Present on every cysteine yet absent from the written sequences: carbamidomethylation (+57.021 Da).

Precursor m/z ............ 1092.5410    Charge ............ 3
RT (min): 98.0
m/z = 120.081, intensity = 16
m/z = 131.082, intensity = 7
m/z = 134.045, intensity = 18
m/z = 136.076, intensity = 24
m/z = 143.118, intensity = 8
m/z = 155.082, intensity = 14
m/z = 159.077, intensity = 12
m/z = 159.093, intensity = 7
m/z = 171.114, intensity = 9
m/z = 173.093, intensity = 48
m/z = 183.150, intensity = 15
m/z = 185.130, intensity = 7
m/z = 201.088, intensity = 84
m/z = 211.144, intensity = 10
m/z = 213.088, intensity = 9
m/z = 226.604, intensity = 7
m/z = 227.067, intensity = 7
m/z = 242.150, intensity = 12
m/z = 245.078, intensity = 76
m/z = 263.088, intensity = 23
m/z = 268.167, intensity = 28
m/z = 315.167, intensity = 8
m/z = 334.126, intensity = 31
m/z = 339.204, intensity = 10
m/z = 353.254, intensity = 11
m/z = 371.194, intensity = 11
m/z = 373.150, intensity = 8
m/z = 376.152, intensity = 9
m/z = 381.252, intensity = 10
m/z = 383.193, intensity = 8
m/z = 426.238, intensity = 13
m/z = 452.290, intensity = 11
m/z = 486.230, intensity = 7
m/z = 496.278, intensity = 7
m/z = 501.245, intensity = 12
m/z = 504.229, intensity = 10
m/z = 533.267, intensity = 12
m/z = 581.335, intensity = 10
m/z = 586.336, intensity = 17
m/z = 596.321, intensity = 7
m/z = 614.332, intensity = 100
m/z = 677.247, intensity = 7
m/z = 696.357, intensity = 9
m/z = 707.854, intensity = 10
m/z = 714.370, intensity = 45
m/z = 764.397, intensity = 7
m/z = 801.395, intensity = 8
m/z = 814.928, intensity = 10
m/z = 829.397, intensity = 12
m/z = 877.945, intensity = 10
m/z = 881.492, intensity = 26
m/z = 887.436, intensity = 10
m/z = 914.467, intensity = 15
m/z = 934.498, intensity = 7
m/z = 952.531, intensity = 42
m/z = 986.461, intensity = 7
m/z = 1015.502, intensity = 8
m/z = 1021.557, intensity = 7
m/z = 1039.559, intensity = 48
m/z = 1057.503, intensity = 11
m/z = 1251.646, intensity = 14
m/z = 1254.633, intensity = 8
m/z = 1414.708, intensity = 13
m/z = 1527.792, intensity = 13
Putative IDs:
* KGEWLPGLASPDYLTGSLAGDNGFDPLGLAED [99%]
Modified residues: none; Formula: C147H219N35O50; Theoretical neutral mass: 3274.5670 Da; Error: +10.4 ppm; Matched intensity: 88%; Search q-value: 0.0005; Protein's organism: Arabidopsis thaliana; Precursor neutral mass: 3274.601 Da; Peptide ends: one end was not made by the enzyme
Identified fragments: 120.081 [imm F] | 131.082 [int(AS-CO)] | 134.045 [y1] | 136.076 [imm Y] | 143.118 [int(GL-CO)] | 155.082 [int(PG)] | 159.077 [int(AS)] | 159.093 [imm W] | 171.114 [int(GL)] | 173.093 [int(AE-CO)] | 183.150 [int(LP-CO)] | 185.130 [int(LA)] | 201.088 [int(AE)] | 211.144 [int(LP)] | 213.088 [int(PD)] | 242.150 [int(GLA)] | 245.078 [y2-H2O] | 263.088 [y2] | 268.167 [int(LPG)] | 315.167 [b3] | 334.126 [y3] | 339.204 [int(PGLA)] | 371.194 [int(GLAE)] | 373.150 [int(GEW)] | 376.152 [int(PDY)] | 381.252 [int(LPGL)] | 383.193 [int(DPLG)] | 426.238 [int(PGLAS)] | 452.290 [int(PLGLA)] | 501.245 [b4] | 504.229 [y5] | 581.335 [int(PLGLAE)] | 586.336 [a5] | 596.321 [b5-H2O] | 614.332 [b5] | 696.357 [y7-H2O] | 707.854 [b13++] | 714.370 [y7] | 764.397 [b14++] | 814.928 [b15++] | 829.397 [y8] | 877.945 [b17-H2O++] | 881.492 [b8] | 952.531 [b9] | 1021.557 [b10-H2O] | 1039.559 [b10] | 1251.646 [b12] | 1414.708 [b13] | 1527.792 [b14]

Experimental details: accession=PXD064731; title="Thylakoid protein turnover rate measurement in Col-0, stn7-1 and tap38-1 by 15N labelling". The sample derives from Arabidopsis thaliana. The enzyme used for digestion was trypsin. Acquisition details: instrument Orbitrap Exploris 240, fragmentation HCD.